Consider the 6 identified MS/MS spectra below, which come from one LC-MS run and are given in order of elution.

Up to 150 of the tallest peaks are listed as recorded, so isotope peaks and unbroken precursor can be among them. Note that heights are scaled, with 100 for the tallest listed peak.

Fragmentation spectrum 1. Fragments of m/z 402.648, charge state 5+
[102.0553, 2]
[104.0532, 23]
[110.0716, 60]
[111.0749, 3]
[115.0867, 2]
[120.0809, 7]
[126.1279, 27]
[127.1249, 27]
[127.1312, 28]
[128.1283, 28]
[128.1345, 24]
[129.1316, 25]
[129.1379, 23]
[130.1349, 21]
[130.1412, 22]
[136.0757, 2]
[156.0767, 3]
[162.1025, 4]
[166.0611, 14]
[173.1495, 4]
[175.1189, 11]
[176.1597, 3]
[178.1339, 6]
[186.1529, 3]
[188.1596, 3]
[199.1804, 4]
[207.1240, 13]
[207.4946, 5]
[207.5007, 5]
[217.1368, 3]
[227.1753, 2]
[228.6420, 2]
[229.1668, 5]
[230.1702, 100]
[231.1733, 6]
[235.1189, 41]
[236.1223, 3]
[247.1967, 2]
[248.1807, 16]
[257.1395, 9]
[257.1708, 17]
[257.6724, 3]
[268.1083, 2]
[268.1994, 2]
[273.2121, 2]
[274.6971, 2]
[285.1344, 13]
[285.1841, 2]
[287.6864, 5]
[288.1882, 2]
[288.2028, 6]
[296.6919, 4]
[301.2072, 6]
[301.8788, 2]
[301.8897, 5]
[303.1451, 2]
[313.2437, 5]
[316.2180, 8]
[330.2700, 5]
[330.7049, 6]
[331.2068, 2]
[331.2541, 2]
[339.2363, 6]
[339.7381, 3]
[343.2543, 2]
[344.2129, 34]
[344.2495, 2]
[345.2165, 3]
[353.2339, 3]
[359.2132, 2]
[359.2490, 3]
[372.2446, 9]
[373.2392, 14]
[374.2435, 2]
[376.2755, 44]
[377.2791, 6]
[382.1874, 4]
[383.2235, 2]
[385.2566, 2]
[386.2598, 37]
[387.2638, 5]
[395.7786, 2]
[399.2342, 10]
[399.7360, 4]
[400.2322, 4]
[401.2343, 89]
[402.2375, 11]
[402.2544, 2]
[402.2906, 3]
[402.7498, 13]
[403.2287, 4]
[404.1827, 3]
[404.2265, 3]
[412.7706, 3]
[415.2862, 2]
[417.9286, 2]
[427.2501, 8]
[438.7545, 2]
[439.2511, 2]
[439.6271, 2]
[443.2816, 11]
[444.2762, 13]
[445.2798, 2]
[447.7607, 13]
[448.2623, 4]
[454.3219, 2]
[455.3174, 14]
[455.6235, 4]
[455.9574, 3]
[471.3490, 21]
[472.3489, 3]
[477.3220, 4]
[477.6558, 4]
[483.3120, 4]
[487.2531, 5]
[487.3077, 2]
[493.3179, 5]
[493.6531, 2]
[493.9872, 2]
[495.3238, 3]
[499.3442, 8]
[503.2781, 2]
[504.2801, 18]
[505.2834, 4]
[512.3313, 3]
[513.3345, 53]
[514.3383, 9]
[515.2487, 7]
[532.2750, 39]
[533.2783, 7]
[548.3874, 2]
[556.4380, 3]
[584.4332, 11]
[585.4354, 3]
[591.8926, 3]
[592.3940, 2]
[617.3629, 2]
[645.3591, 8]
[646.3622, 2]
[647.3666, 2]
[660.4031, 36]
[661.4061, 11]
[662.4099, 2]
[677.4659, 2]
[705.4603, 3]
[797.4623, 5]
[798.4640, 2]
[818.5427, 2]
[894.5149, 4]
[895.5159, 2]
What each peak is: y1+ (376.2755), y2+ (513.3345), y2++ (257.1708), y3+ (660.4031), y3++ (330.7049), y4+ (797.4623), y4++ (399.2342), y5+ (894.5149), y5++ (447.7607), y6+++ (417.9286), y7+++ (455.6235), y8+++ (493.3179), b1+ (344.2129), b3+ (532.2750), b4+ (645.3591), y1-NH3+ (359.2490), y2-H2O+ (495.3238), y5-NH3++ (439.2511), b2-H2O+ (383.2235), b3-NH3+ (515.2487), a1+ (316.2180), a2+ (373.2392), a3+ (504.2801), a4+ (617.3629), int. IL-CO (199.1804), int. PH-CO (207.1240), int. IL (227.1753), int. PH (235.1189), int. HF-CO (257.1395), int. HF (285.1344), int. PHF (382.1874), int. K[+229.1629]P (455.3174), int. LK[+229.1629] (471.3490), int. ILK[+229.1629] (584.4332), int. LK[+229.1629]PH (705.4603), immonium M (104.0532), immonium H (110.0716), immonium F (120.0809), cleaved tag (230.1702), tag reporter (126.1279), tag reporter (127.1249), tag reporter (127.1312), tag reporter (128.1283), tag reporter (128.1345), tag reporter (129.1316), tag reporter (129.1379), tag reporter (130.1349), tag reporter (130.1412), immonium H M+1 (111.0749), cleaved tag M+1 (231.1733), int. PH M+1 (236.1223), y2++ M+1 (257.6724), y3++ M+1 (331.2068), b1+ M+1 (345.2165), a2+ M+1 (374.2435), y1+ M+1 (377.2791), y4++ M+1 (399.7360), y5++ M+1 (448.2623), y7+++ M+1 (455.9574), int. LK[+229.1629] M+1 (472.3489), y8+++ M+1 (493.6531), y8+++ M+2 (493.9872), a3+ M+1 (505.2834), y2+ M+1 (514.3383), b3+ M+1 (533.2783), int. ILK[+229.1629] M+1 (585.4354), b4+ M+1 (646.3622), y3+ M+1 (661.4061), y3+ M+2 (662.4099), y4+ M+1 (798.4640), y5+ M+1 (895.5159)
Suggested sequence: [+229.1629]-NGMILK[+229.1629]PHFHK[+229.1629]
Posterior probability: 0.99
Explained intensity: 69%
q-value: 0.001
Protein's organism: Mus musculus

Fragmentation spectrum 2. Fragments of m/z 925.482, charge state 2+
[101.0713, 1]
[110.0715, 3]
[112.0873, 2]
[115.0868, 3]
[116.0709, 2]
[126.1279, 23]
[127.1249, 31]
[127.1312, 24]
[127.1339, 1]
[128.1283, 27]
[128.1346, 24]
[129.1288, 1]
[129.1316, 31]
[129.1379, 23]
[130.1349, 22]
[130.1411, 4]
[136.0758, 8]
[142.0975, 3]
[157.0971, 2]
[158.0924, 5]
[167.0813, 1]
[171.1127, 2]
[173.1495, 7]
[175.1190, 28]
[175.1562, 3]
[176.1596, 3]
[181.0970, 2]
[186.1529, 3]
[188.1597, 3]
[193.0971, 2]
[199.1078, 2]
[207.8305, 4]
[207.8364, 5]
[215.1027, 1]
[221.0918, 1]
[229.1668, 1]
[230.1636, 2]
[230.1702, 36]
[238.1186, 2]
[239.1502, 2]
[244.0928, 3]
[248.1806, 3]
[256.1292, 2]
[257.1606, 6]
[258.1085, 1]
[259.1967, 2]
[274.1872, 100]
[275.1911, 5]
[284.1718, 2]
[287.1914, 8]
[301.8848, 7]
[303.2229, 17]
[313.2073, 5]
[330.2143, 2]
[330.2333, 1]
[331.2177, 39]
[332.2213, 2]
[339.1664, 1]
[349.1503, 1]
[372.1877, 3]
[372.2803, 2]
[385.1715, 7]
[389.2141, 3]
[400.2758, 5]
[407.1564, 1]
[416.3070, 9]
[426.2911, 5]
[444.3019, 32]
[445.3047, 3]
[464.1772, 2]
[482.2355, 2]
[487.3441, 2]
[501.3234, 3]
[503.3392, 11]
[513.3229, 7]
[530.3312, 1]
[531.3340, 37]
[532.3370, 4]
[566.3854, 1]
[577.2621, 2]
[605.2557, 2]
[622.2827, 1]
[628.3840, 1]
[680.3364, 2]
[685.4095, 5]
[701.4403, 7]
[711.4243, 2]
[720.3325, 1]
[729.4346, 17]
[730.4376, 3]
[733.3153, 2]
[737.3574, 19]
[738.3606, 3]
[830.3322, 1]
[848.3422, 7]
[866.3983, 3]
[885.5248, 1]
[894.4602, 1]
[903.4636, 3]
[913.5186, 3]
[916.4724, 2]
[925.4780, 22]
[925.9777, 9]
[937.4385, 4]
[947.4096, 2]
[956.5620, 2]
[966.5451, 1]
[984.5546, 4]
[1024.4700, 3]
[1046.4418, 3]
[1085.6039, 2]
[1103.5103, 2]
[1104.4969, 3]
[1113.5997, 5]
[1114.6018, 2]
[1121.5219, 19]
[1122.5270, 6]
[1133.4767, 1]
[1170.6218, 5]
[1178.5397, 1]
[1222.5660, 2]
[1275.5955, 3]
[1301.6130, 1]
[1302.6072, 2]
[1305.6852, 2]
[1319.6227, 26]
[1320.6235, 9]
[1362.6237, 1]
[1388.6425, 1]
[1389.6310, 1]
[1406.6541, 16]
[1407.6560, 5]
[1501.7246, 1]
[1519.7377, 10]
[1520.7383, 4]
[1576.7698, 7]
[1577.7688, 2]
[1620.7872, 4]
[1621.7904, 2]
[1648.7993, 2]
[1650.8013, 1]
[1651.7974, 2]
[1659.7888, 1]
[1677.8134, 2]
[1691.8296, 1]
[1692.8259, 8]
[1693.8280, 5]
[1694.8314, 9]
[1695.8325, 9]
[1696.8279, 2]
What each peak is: y1+ (175.1190), y2+ (274.1872), y3+ (389.2141), y5+ (680.3364), y6+ (737.3574), y7+ (866.3983), y8+ (937.4385), y9+ (1024.4700), y10+ (1121.5219), y11+ (1222.5660), y12+ (1319.6227), y13+ (1406.6541), y14+ (1519.7377), b1+ (331.2177), b2+ (444.3019), b3+ (531.3340), b4+ (628.3840), b5+ (729.4346), b7+ (913.5186), b8+ (984.5546), b9+ (1113.5997), b10+ (1170.6218), b13+ (1576.7698), y1-NH3+ (158.0924), y2-NH3+ (257.1606), y3-NH3+ (372.1877), y6-NH3+ (720.3325), y10-H2O+ (1103.5103), y10-NH3+ (1104.4969), y12-H2O+ (1301.6130), y12-NH3+ (1302.6072), y13-H2O+ (1388.6425), y14-H2O+ (1501.7246), b2-H2O+ (426.2911), b3-H2O+ (513.3229), b5-H2O+ (711.4243), b8-H2O+ (966.5451), a1+ (303.2229), a2+ (416.3070), a3+ (503.3392), a5+ (701.4403), a7+ (885.5248), a8+ (956.5620), a9+ (1085.6039), p-H2O++ (916.4724), p++ (925.4780), int. PT-CO (171.1127), int. PT-H2O (181.0970), int. GY-CO (193.0971), int. PT (199.1078), int. DV (215.1027), int. GY (221.0918), int. PSA-H2O (238.1186), int. QD (244.0928), int. PSA (256.1292), int. AEG (258.1085), int. GYQ (349.1503), int. PSAE (385.1715), int. YQD (407.1564), int. GYQD (464.1772), int. PSAEGY (605.2557), immonium Q (101.0713), immonium R-NH3 (112.0873), immonium Y (136.0758), cleaved tag (230.1702), tag reporter (126.1279), tag reporter (127.1249), tag reporter (127.1312), tag reporter (127.1339), tag reporter (128.1283), tag reporter (128.1346), tag reporter (129.1288), tag reporter (129.1316), tag reporter (129.1379), tag reporter (130.1349), tag reporter (130.1411), y2+ M+1 (275.1911), b1+ M+1 (332.2213), b2+ M+1 (445.3047), b3+ M+1 (532.3370), b5+ M+1 (730.4376), y6+ M+1 (738.3606), p++ M+1 (925.9777), b9+ M+1 (1114.6018), y10+ M+1 (1122.5270), y12+ M+1 (1320.6235), y13+ M+1 (1407.6560), y14+ M+1 (1520.7383), b13+ M+1 (1577.7688)
Suggested sequence: [+229.1629]-TLSPTPSAEGYQDVR
Posterior probability: 0.99
Explained intensity: 83%
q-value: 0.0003
Protein's organism: Mus musculus

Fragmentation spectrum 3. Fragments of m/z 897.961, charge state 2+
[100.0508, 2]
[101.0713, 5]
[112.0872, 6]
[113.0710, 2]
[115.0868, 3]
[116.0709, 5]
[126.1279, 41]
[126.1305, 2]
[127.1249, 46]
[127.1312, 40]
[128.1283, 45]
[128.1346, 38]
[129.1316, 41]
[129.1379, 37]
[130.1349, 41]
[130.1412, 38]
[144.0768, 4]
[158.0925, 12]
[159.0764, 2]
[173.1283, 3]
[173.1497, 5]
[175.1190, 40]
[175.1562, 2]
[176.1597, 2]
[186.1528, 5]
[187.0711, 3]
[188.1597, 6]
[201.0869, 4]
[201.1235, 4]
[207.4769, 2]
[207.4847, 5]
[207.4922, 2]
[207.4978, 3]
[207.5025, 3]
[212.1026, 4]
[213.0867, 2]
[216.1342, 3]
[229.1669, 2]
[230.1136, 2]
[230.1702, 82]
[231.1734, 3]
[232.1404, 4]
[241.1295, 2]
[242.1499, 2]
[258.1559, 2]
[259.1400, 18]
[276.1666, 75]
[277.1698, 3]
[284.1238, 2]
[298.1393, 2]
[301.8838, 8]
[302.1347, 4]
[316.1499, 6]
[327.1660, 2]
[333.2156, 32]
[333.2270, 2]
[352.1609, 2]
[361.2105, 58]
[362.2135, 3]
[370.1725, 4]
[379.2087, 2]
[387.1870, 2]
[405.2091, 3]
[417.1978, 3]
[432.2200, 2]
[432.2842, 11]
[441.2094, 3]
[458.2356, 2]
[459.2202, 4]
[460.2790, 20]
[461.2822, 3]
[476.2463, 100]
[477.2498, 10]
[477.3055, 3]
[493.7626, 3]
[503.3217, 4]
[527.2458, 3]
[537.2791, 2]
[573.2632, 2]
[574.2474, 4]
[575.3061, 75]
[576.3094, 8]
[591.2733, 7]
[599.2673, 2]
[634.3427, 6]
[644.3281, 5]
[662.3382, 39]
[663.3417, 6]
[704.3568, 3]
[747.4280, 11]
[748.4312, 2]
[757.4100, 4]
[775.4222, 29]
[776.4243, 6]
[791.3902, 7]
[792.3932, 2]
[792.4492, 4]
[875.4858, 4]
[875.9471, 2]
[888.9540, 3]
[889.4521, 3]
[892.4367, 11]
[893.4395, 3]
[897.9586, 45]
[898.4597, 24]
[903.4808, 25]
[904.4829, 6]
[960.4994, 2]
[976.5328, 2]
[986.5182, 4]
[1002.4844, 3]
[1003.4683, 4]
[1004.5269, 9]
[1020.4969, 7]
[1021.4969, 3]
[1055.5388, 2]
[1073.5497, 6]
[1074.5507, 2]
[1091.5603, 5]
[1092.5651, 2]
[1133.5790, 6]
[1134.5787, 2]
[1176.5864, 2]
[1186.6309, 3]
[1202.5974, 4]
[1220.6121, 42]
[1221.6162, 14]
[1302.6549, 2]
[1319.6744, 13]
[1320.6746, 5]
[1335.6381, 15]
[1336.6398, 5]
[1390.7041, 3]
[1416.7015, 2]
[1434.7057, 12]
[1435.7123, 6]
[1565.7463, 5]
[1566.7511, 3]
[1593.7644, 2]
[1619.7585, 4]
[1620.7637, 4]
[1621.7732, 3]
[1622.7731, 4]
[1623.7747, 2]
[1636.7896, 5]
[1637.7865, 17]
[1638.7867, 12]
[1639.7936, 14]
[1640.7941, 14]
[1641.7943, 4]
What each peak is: y1+ (175.1190), y2+ (276.1666), y3+ (405.2091), y4+ (476.2463), y5+ (591.2733), y6+ (704.3568), y7+ (791.3902), y8+ (892.4367), y9+ (1020.4969), y10+ (1133.5790), y11+ (1220.6121), y12+ (1335.6381), y13+ (1434.7057), b1+ (361.2105), b2+ (460.2790), b3+ (575.3061), b4+ (662.3382), b5+ (775.4222), b6+ (903.4808), b7+ (1004.5269), b8+ (1091.5603), b10+ (1319.6744), b11+ (1390.7041), y1-NH3+ (158.0925), y2-H2O+ (258.1559), y2-NH3+ (259.1400), y4-H2O+ (458.2356), y4-NH3+ (459.2202), y5-H2O+ (573.2632), y5-NH3+ (574.2474), y9-H2O+ (1002.4844), y9-NH3+ (1003.4683), y11-H2O+ (1202.5974), y13-H2O+ (1416.7015), b4-H2O+ (644.3281), b5-H2O+ (757.4100), b7-H2O+ (986.5182), b8-H2O+ (1073.5497), b9-H2O+ (1186.6309), b10-NH3+ (1302.6549), a1+ (333.2156), a2+ (432.2842), a4+ (634.3427), a5+ (747.4280), a6+ (875.4858), a7+ (976.5328), p-H2O++ (888.9540), p++ (897.9586), int. DA-CO (159.0764), int. SL-CO (173.1283), int. DA (187.0711), int. AE (201.0869), int. SL (201.1235), int. QT-H2O (212.1026), int. QT (230.1136), int. LQ (242.1499), int. VDS-H2O (284.1238), int. DSL-H2O (298.1393), int. VDS (302.1347), int. DSL (316.1499), int. SLDA (387.1870), int. TSLD (417.1978), immonium Q (101.0713), immonium R-NH3 (112.0872), cleaved tag (230.1702), tag reporter (126.1279), tag reporter (126.1305), tag reporter (127.1249), tag reporter (127.1312), tag reporter (128.1283), tag reporter (128.1346), tag reporter (129.1316), tag reporter (129.1379), tag reporter (130.1349), tag reporter (130.1412), cleaved tag M+1 (231.1734), y2+ M+1 (277.1698), b1+ M+1 (362.2135), b2+ M+1 (461.2822), y4+ M+1 (477.2498), b3+ M+1 (576.3094), b4+ M+1 (663.3417), a5+ M+1 (748.4312), b5+ M+1 (776.4243), y7+ M+1 (792.3932), p-H2O++ M+1 (889.4521), y8+ M+1 (893.4395), p++ M+1 (898.4597), b6+ M+1 (904.4829), y9+ M+1 (1021.4969), b8-H2O+ M+1 (1074.5507), b8+ M+1 (1092.5651), y10+ M+1 (1134.5787), y11+ M+1 (1221.6162), b10+ M+1 (1320.6746), y12+ M+1 (1336.6398), y13+ M+1 (1435.7123)
Suggested sequence: [+229.1629]-MVDSLQTSLDAETR
Posterior probability: 0.99
Explained intensity: 87%
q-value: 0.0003

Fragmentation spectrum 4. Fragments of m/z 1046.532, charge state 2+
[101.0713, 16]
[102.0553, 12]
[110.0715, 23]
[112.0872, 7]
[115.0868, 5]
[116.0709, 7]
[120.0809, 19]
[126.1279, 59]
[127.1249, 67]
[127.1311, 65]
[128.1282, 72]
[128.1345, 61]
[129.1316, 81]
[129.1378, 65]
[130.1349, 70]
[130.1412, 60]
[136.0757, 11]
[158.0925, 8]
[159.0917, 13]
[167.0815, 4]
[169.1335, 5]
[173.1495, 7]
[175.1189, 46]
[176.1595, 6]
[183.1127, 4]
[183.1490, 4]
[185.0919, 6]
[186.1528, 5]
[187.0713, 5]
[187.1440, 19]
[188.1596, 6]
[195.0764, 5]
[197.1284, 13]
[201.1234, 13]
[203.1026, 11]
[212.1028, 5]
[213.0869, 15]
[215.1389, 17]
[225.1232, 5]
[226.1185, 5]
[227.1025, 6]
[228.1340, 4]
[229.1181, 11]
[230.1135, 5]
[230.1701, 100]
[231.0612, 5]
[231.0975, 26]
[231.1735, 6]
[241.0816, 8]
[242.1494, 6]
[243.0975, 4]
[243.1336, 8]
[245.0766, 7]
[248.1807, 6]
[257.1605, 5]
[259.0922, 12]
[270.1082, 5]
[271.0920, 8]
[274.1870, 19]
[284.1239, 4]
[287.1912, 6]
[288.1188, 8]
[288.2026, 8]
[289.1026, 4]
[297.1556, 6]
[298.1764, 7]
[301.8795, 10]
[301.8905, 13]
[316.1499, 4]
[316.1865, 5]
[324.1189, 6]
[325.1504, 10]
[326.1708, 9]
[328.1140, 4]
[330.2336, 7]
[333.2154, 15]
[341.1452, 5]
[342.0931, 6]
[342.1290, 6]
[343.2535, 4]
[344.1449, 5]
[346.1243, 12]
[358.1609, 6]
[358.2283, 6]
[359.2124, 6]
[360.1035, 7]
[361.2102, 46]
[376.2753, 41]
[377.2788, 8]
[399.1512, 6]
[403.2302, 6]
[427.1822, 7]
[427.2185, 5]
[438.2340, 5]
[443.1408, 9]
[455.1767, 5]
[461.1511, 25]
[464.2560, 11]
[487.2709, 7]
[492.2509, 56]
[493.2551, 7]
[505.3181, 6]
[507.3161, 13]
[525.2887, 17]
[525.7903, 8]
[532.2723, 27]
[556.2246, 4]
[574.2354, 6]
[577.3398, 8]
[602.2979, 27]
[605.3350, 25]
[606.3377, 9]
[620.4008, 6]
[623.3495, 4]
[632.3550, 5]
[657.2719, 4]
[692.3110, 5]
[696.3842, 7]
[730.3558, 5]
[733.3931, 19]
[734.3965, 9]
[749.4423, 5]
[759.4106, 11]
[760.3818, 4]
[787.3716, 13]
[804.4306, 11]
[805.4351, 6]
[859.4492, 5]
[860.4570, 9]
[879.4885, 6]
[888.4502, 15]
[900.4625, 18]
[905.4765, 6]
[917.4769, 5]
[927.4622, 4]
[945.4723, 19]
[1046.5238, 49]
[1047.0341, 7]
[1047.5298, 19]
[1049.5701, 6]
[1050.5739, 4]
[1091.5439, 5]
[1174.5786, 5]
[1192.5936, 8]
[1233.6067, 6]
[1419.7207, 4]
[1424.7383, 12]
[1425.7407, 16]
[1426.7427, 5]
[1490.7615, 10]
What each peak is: y1+ (175.1189), y2+ (274.1870), y3+ (403.2302), y4+ (532.2723), y6+ (760.3818), y7+ (859.4492), y9+ (1192.5936), y12+ (1419.7207), y13+ (1490.7615), b1+ (287.1912), b2+ (358.2283), b3+ (487.2709), b4+ (602.2979), b6+ (730.3558), b7+ (787.3716), b8+ (900.4625), b10+ (1233.6067), y1-NH3+ (158.0925), y2-NH3+ (257.1605), y9-H2O+ (1174.5786), a2+ (330.2336), p++ (1046.5238), int. GGL (228.1340), int. LDE (358.1609), immonium E (102.0553), immonium R-NH3 (112.0872), immonium F (120.0809), immonium W (159.0917), cleaved tag (230.1701), tag reporter (126.1279), tag reporter (127.1249), tag reporter (127.1311), tag reporter (128.1282), tag reporter (128.1345), tag reporter (129.1316), tag reporter (129.1378), tag reporter (130.1349), tag reporter (130.1412), cleaved tag M+1 (231.1735), p++ M+1 (1047.0341)
Suggested sequence: [+229.1629]-GAEDAGGLFWVLDEEVR
Posterior probability: 0.99
Explained intensity: 50%
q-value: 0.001
Protein's organism: Mus musculus

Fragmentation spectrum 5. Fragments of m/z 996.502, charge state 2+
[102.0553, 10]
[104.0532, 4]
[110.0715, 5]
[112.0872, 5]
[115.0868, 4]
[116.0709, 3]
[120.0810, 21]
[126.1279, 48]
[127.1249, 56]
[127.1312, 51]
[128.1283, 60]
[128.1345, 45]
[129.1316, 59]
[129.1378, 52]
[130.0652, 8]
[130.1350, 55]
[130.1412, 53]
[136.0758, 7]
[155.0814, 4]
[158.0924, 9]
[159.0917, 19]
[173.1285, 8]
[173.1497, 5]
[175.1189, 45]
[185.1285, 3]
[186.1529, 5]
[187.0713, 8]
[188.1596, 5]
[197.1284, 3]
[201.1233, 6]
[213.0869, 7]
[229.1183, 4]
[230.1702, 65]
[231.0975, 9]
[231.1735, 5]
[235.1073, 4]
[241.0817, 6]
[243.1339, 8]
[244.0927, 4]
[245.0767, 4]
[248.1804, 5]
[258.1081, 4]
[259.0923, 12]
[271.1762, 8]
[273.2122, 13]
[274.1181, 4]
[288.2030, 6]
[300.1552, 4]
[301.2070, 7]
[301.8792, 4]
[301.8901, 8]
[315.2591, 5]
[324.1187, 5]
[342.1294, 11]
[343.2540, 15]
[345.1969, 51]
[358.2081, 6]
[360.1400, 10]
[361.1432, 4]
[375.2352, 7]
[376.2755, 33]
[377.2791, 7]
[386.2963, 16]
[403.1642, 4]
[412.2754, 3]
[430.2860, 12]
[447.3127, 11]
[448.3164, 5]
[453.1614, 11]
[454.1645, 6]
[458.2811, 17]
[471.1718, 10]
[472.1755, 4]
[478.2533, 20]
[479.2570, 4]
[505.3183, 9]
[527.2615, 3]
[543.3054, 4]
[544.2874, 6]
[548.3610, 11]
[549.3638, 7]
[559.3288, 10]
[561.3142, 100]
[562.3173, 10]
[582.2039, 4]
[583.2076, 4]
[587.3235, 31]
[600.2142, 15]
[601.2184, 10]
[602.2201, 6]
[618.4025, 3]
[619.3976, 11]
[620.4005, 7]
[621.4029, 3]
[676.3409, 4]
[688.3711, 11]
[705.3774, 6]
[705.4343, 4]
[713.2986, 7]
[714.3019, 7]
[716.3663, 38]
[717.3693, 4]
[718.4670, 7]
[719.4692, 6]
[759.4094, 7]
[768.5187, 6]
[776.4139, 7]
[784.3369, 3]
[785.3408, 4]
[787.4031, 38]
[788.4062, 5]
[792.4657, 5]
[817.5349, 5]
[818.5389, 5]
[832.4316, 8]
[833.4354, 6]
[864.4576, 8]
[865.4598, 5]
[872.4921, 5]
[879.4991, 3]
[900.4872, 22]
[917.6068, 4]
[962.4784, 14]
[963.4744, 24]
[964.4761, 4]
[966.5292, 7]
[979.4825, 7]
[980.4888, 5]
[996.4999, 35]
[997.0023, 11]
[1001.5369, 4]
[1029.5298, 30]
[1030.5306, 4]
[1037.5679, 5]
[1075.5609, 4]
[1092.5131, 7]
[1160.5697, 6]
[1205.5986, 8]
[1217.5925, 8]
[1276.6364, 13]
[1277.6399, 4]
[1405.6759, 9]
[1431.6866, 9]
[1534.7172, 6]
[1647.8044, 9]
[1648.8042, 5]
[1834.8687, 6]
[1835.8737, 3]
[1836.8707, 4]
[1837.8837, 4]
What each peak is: y1+ (175.1189), y2+ (288.2030), y3+ (375.2352), y4+ (561.3142), y5+ (676.3409), y7+ (832.4316), y8+ (963.4744), y9+ (1092.5131), y10+ (1205.5986), y11+ (1276.6364), y12+ (1405.6759), y13+ (1534.7172), y14+ (1647.8044), b1+ (345.1969), b2+ (458.2811), b3+ (587.3235), b4+ (716.3663), b5+ (787.4031), b6+ (900.4872), b7+ (1029.5298), b8+ (1160.5697), b9+ (1217.5925), b11+ (1431.6866), y1-NH3+ (158.0924), y2-NH3+ (271.1762), y3-NH3+ (358.2081), y4-H2O+ (543.3054), y4-NH3+ (544.2874), a2+ (430.2860), a3+ (559.3288), a4+ (688.3711), a5+ (759.4094), a6+ (872.4921), a7+ (1001.5369), p++ (996.4999), int. SL-CO (173.1285), int. AL (185.1285), int. SL (201.1233), int. EE-CO (231.0975), int. EE-H2O (241.0817), int. LE (243.1339), int. EE (259.0923), int. WS (274.1181), int. MGVD (403.1642), immonium E (102.0553), immonium M (104.0532), immonium R-NH3 (112.0872), immonium W (159.0917), cleaved tag (230.1702), tag reporter (126.1279), tag reporter (127.1249), tag reporter (127.1312), tag reporter (128.1283), tag reporter (128.1345), tag reporter (129.1316), tag reporter (129.1378), tag reporter (130.1350), tag reporter (130.1412), cleaved tag M+1 (231.1735), y4+ M+1 (562.3173), b4+ M+1 (717.3693), b5+ M+1 (788.4062), y7+ M+1 (833.4354), y8+ M+1 (964.4761), p++ M+1 (997.0023), b7+ M+1 (1030.5306), y11+ M+1 (1277.6399), y14+ M+1 (1648.8042)
Suggested sequence: [+229.1629]-DLEEALEMGVDWSLR
Posterior probability: 0.99
Explained intensity: 70%
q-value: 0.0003
Protein's organism: Mus musculus

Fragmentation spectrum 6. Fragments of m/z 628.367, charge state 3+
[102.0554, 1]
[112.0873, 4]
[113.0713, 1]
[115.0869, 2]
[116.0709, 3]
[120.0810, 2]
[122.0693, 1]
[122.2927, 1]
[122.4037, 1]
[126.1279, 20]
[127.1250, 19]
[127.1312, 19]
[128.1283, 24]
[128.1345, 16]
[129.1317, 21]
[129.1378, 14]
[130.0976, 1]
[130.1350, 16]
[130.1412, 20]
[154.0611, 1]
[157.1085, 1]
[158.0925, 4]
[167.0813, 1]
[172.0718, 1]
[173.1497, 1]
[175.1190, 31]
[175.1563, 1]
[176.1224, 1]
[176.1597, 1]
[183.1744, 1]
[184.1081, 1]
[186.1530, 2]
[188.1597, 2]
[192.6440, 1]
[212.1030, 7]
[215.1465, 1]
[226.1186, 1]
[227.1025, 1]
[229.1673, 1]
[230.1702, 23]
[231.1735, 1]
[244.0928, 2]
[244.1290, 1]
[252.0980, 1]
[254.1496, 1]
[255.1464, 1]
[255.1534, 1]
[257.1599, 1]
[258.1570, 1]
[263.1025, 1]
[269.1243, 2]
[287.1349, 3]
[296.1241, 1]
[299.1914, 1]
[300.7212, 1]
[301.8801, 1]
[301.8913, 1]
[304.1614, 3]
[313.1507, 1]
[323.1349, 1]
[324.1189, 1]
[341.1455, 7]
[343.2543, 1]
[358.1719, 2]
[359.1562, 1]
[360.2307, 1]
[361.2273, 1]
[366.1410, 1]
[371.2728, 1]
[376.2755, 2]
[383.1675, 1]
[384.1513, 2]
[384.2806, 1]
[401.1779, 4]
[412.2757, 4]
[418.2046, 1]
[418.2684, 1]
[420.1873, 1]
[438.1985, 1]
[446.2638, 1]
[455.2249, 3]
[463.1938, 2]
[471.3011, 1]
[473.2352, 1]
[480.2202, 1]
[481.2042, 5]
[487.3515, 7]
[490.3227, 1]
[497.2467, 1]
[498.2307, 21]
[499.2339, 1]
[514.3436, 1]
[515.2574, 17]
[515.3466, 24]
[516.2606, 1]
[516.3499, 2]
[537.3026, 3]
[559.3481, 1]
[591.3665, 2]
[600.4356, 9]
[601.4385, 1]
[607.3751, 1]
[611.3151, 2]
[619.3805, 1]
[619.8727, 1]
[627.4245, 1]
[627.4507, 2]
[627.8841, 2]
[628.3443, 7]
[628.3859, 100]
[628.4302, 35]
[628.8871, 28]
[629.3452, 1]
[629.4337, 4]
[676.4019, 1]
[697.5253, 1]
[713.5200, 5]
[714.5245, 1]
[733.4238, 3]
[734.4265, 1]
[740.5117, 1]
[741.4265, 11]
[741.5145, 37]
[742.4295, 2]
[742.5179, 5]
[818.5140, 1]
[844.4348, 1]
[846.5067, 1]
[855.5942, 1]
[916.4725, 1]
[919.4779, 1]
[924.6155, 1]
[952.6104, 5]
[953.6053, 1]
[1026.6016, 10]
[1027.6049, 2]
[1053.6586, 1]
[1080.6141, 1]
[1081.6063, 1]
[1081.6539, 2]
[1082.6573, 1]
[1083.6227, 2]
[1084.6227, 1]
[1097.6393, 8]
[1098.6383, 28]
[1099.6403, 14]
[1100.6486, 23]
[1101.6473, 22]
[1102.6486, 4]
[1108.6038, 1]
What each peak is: y1+ (376.2755), y3+ (591.3665), b1+ (343.2543), b2+ (490.3227), b3+ (676.4019), b4+ (733.4238), b5+ (846.5067), b7+ (1108.6038), a5+ (818.5140), a7+ (1080.6141), immonium F (120.0810), cleaved tag (230.1702), tag reporter (126.1279), tag reporter (127.1250), tag reporter (127.1312), tag reporter (128.1283), tag reporter (128.1345), tag reporter (129.1317), tag reporter (129.1378), tag reporter (130.1350), tag reporter (130.1412), cleaved tag M+1 (231.1735), b4+ M+1 (734.4265)
Suggested sequence: [+229.1629]-LFWGIFDALSQK[+229.1629]
Posterior probability: 0.90
Explained intensity: 26%
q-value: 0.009
Protein's organism: Mus musculus

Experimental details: The sample analysed here came from Mus musculus. Sample details: material: heart; mixed conditions: sexes and strains or genotypes in one TMT set; fraction: 3. enzyme=trypsin. Instrument and fragmentation method: Q Exactive HF, HCD.